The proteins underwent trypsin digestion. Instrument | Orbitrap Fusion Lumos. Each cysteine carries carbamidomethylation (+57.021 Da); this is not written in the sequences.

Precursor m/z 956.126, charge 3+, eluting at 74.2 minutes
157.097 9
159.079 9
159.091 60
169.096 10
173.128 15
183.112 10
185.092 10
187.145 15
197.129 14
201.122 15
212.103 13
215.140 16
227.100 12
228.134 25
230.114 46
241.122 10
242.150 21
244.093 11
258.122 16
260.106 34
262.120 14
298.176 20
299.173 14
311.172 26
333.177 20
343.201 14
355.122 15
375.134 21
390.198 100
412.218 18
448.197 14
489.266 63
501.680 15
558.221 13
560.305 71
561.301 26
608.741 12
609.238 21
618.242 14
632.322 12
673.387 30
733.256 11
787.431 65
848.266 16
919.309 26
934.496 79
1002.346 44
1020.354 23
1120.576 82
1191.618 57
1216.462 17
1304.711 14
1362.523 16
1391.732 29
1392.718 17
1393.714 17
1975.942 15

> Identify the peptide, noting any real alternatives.
1) MQDQDDDATLTQLSLAWFNLAVGGEK [0.99]

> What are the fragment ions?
[(157.097, "VG internal"), (159.091, "imm W"), (173.128, "LS-CO internal"), (183.112, "LS-H2O internal"), (187.145, "TL-CO internal"), (197.129, "TL-H2O internal"), (201.122, "LS internal"), (212.103, "TQ-H2O internal"), (215.140, "TL internal"), (228.134, "NL internal"), (230.114, "TQ internal"), (242.150, "QL internal"), (244.093, "QD internal"), (258.122, "AW internal"), (260.106, "b2"), (262.120, "FN internal"), (299.173, "NLA internal"), (333.177, "y3"), (375.134, "b3"), (390.198, "y4"), (448.197, "WFN internal"), (489.266, "y5"), (560.305, "y6"), (673.387, "y7"), (787.431, "y8"), (848.266, "b7"), (919.309, "b8"), (934.496, "y9"), (1002.346, "b9-H2O"), (1020.354, "b9"), (1120.576, "y10"), (1191.618, "y11"), (1304.711, "y12"), (1391.732, "y13")]

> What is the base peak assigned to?
At m/z 390.198: y4, corresponding to the last 4 residues (GGEK), charge 1+.

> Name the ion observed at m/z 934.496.
m/z 934.496 represents y9, namely the last 9 residues (FNLAVGGEK), charge 1+.

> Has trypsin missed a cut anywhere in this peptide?
Missed cleavages: none.

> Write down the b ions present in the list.
b2, b3, b7, b8 and b9.